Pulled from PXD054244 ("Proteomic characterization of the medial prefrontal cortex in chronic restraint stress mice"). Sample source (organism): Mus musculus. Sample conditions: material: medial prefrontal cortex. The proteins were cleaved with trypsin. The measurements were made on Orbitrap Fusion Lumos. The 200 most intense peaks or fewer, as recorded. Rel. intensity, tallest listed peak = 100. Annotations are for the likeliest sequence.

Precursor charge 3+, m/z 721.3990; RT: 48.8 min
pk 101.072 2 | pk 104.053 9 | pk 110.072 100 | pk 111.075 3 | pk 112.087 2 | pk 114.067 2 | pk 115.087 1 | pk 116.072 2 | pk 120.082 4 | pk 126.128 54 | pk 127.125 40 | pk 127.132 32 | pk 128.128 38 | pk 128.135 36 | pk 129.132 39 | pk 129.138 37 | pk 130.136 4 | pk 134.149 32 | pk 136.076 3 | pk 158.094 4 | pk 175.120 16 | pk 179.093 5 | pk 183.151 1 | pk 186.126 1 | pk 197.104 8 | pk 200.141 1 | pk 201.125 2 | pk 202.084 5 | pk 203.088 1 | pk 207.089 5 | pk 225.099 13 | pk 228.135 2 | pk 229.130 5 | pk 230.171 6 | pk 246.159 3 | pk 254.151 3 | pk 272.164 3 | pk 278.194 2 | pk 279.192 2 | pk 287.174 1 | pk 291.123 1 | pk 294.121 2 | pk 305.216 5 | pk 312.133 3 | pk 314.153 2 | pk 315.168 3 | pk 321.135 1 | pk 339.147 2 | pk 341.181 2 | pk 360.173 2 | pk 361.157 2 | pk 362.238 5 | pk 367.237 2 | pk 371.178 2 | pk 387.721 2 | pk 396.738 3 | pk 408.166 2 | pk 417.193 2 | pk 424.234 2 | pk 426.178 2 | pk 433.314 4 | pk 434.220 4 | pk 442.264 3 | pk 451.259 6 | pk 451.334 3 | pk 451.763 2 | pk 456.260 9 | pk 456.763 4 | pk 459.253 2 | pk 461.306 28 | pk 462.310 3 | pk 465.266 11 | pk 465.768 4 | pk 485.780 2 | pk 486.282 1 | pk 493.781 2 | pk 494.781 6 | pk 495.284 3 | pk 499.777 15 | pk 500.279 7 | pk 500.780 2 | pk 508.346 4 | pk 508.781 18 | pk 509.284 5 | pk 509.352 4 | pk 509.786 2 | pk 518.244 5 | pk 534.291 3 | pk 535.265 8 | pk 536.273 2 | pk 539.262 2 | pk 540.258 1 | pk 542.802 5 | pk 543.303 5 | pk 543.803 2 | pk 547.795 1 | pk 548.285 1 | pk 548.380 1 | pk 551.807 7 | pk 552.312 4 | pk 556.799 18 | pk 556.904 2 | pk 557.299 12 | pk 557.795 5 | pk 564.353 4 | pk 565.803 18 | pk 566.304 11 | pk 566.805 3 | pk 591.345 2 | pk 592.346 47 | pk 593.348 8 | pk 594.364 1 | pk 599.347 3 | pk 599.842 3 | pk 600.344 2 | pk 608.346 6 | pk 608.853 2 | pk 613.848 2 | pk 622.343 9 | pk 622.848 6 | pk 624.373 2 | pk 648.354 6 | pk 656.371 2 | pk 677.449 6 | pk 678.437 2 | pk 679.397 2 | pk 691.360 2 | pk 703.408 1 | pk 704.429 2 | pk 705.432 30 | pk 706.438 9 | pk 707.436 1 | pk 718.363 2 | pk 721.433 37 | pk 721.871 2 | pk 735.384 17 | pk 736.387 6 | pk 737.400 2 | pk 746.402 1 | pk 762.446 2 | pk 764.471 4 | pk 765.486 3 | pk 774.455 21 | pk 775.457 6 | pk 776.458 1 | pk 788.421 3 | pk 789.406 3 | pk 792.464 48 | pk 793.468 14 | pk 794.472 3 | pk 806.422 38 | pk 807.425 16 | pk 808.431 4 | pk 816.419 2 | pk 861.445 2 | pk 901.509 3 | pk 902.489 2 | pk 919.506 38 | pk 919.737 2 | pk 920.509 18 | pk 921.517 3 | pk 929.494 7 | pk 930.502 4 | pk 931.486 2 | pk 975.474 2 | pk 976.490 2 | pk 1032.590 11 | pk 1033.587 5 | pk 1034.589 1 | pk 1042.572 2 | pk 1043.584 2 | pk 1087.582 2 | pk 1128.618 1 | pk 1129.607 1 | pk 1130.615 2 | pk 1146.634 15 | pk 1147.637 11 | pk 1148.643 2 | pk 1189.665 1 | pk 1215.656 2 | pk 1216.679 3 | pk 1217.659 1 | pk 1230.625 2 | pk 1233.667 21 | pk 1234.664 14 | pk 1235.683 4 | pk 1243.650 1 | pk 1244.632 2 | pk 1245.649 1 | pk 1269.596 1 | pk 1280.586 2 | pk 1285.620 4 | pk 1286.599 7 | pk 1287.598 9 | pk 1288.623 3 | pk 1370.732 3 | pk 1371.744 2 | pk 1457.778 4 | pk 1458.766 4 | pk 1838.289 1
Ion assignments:
y1: 175.120
y2: 246.159
y4: 434.220
y5: 535.265
y6: 648.354
y7: 735.384
y8: 806.422
y9: 919.506
y10: 1032.590
y11: 1146.634
y12: 1233.667
y13: 1370.732
b1: 362.238
b2: 461.306
b3: 592.346
b4: 705.432
b5: 792.464
b6^2: 465.266
b7^2: 508.781
b8^2: 565.803
b9^2: 622.343
y1-NH3: 158.094
y2-NH3: 229.130
y3-NH3: 360.173
y4-NH3: 417.193
y5-NH3: 518.244
y7-NH3: 718.363
y11-H2O: 1128.618
y11-NH3: 1129.607
y12-H2O: 1215.656
b5-H2O: 774.455
b6-H2O^2: 456.260
b7-H2O^2: 499.777
b8-H2O^2: 556.799
a2: 433.314
a3: 564.353
a5: 764.471
internal SH-CO: 197.104
internal NI-CO: 200.141
internal IS: 201.125
internal SN: 202.084
internal SH-H2O: 207.089
internal SH: 225.099
internal NI: 228.135
internal IAS-H2O: 254.151
internal IAS: 272.164
internal SHS-H2O: 294.121
internal SHS: 312.133
internal SNI: 315.168
internal TGMA: 361.157
internal SHSN: 426.178
immonium M: 104.053
immonium H: 110.072
immonium R-NH3: 112.087
intact tag: 305.216
reporter: 126.128
reporter: 127.125
reporter: 127.132
reporter: 128.128
reporter: 128.135
reporter: 129.132
reporter: 129.138
reporter: 130.136
reporter: 134.149
immonium H M+1: 111.075
internal SN M+1: 203.088
b6-H2O^2 M+1: 456.763
b2 M+1: 462.310
b6^2 M+1: 465.768
b7-H2O^2 M+1: 500.279
b7-H2O^2 M+2: 500.780
b7^2 M+1: 509.284
b7^2 M+2: 509.786
y5 M+1: 536.273
b8-H2O^2 M+1: 557.299
b8^2 M+1: 566.304
b8^2 M+2: 566.805
b3 M+1: 593.348
b9^2 M+1: 622.848
b4 M+1: 706.438
b4 M+2: 707.436
y7 M+1: 736.387
b5-H2O M+1: 775.457
b5-H2O M+2: 776.458
b5 M+1: 793.468
b5 M+2: 794.472
y8 M+1: 807.425
y8 M+2: 808.431
y9 M+1: 920.509
y9 M+2: 921.517
y10 M+1: 1033.587
y10 M+2: 1034.589
y11-NH3 M+1: 1130.615
y11 M+1: 1147.637
y11 M+2: 1148.643
y12 M+1: 1234.664
y13 M+1: 1371.744
Candidate: (+304.21)-GVMISHSNIIASITGMAR
How sure: 0.99
Formula: C86[13C]7H161N25[15N]2O27S2; Mass error: +3.7 ppm; Matched intensity: 79%; Cleavages seen: 16 of 17; Protein: Fatty acid CoA ligase Acsl3 (Acsl3, Q9CZW4); Precursor neutral mass: 2161.175 Da; Stretches of unproven order: G15-M16